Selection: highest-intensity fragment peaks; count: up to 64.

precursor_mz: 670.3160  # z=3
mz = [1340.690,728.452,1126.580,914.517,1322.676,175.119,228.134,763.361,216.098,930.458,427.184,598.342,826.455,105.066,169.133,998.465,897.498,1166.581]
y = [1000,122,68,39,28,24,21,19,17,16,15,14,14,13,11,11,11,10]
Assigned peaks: -
Proposed sequence: not identified
Precursor neutral mass: 2007.926 Da

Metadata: Organism(s): Gallus gallus. Sample conditions: material: mitotic chromosome scaffold; silac mix: SMC2 on versus SMC2 off. Digest: trypsin. Run on LTQ Orbitrap Velos.